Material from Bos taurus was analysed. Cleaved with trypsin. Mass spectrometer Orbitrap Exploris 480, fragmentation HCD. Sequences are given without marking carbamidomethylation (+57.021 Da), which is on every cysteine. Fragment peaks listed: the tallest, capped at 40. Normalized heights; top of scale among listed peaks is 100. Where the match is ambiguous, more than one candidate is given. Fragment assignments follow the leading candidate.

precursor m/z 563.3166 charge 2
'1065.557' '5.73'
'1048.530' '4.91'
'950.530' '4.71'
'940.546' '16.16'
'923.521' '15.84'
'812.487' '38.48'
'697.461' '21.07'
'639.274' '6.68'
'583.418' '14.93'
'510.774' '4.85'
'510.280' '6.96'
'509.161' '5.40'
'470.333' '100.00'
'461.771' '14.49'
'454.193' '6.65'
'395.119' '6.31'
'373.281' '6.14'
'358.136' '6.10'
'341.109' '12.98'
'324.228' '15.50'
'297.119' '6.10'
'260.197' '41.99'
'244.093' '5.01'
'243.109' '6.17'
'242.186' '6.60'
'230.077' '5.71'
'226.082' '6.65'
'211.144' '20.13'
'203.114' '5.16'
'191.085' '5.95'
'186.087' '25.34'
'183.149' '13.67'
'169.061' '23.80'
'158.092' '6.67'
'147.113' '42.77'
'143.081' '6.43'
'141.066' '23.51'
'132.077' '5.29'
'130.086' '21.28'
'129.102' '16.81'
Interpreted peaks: 129.102: y1-18 | 130.086: y1-17 | 147.113: y1 | 158.092: a2 | 169.061: b2-17 | 183.149: int LP-28 | 186.087: b2 | 211.144: int LP | 230.077: int DN | 242.186: y2-18 | 243.109: int NQ | 244.093: int QD | 260.197: y2 | 297.119: b3-17 | 324.228: int LPI | 358.136: int NQD | 373.281: y3 | 461.771: y8-18(2+) | 470.333: y4 | 583.418: y5 | 639.274: b6-17 | 697.461: y6 | 812.487: y7 | 923.521: y8-17 | 940.546: y8
Peptide call: ANQDNLPILK (very high)
Modifications: none; Theoretical neutral mass: 1124.6190 Da; Precursor mass error: -0.3 ppm; Matched intensity: 82%; Cleavages seen: 8 of 9; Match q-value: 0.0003; Protein match: Sodium/potassium-transporting ATPase subunit alpha-1 (ATP1A1, Q08DA1); Peptide ends: one end was not made by the enzyme